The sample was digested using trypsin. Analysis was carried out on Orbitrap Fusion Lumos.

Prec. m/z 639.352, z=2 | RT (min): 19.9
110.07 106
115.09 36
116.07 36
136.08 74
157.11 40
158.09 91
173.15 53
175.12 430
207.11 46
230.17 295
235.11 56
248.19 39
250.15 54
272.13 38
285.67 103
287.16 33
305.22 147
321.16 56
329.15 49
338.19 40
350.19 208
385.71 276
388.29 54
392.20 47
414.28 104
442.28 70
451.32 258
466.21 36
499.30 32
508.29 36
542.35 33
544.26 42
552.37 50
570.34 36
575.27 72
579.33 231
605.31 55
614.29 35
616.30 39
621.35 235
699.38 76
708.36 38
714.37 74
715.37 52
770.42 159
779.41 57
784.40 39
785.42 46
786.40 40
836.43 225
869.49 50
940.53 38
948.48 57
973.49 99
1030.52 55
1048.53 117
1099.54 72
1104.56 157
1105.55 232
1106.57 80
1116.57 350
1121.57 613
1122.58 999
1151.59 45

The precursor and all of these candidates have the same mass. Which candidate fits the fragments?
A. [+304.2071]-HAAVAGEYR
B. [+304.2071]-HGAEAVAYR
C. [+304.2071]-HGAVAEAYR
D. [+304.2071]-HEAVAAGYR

[+304.2071]-HGAEAVAYR (B).

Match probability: 99%
Identified fragments: 175.12 y(1) | 385.71 b(5) 2+ | 579.33 y(5) | 836.43 y(8) | 350.19 b(4) 2+ | 770.42 b(5) | 305.22 intact tag | 110.07 imm. H | 414.28 a(1) | 158.09 y(1)-NH3 | 699.38 b(4) | 136.08 imm. Y | 442.28 b(1) | 779.41 y(7) | 321.16 y(2)-NH3 | 869.49 b(6) | 329.15 internal GAEA | 392.20 y(3)-NH3 | 338.19 y(2) | 157.11 y(1)-H2O | 272.13 internal AEA | 708.36 y(6) | 940.53 b(7) | 508.29 y(4) | 570.34 b(3) | 542.35 a(3) | 499.30 b(2)